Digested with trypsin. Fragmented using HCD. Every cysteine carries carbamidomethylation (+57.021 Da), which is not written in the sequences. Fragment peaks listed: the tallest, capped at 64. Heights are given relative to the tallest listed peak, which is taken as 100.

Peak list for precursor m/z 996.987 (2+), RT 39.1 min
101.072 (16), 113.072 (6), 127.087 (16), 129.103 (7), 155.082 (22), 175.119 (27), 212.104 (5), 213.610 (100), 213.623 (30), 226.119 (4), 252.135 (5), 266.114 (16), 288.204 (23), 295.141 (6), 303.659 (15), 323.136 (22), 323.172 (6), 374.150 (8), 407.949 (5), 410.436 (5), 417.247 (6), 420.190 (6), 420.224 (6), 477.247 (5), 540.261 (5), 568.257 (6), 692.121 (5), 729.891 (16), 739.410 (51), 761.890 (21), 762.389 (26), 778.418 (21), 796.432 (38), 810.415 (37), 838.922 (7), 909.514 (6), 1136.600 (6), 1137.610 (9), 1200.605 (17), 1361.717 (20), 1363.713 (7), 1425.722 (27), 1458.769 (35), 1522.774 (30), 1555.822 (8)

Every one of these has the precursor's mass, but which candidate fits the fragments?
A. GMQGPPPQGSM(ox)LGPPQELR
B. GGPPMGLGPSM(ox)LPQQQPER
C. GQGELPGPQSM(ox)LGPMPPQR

Which one? A, GMQGPPPQGSM(ox)LGPPQELR.

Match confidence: very high
What each peak is: 739.410 y6 | 796.432 y7 | 810.415 y15 2+ | 1458.769 y14-CH4SO | 1522.774 y14 | 1425.722 y13 | 175.119 y1 | 762.389 y14 2+ isotope | 288.204 y2 | 155.082 int GP | 778.418 y7-H2O | 761.890 y14 2+ | 1361.717 y13-CH4SO | 1200.605 y11 | 127.087 int GP-CO | 729.891 y14-CH4SO 2+ | 101.072 imm(Q) | 1137.610 y11-CH4SO isotope | 1555.822 y15-CH4SO | 374.150 b4 | 838.922 y16 2+ | 417.247 y3 | 420.224 int PPPQ | 909.514 y8 | 1136.600 y11-CH4SO | 323.172 int PPQ | 568.257 b6 | 252.135 int GPP | 540.261 a6 | 477.247 int PPPQG | 226.119 int PQ